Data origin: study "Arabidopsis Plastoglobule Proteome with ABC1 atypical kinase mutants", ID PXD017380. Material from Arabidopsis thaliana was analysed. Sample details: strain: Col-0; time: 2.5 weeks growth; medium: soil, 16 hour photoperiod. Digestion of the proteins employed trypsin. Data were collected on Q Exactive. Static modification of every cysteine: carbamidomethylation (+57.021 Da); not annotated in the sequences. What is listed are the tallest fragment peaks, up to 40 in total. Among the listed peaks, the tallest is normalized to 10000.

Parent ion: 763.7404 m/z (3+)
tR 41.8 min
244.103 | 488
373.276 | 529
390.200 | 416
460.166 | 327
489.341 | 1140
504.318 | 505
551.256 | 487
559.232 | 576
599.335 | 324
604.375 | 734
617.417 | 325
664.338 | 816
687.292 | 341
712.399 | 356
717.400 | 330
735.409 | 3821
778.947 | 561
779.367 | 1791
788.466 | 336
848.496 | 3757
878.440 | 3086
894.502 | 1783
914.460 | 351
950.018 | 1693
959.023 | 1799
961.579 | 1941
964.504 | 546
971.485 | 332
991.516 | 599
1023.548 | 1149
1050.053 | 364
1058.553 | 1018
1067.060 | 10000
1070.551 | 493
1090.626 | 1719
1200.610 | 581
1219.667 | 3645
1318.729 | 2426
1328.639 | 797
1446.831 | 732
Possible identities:
#1 GVSEENVQKVEELIMDTLKK (prob. 0.99)
Precursor mass error: +2.6 ppm | Explained intensity: 76% | Backbone bonds with an ion: 13 of 19 | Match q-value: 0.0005 | Measured neutral mass: 2288.199 Da
Explained peaks: 460.166 SEEN internal, 489.341 y4, 604.375 y5, 717.400 y6-H2O, 735.409 y6, 778.947 y13-H2O++, 848.496 y7, 894.502 y15++, 950.018 y16-H2O++, 959.023 y16++, 961.579 y8, 971.485 b9, 1023.548 y17++, 1058.553 y18-NH3++, 1067.060 y18++, 1070.551 b10, 1090.626 y9, 1219.667 y10, 1318.729 y11, 1328.639 b12, 1446.831 y12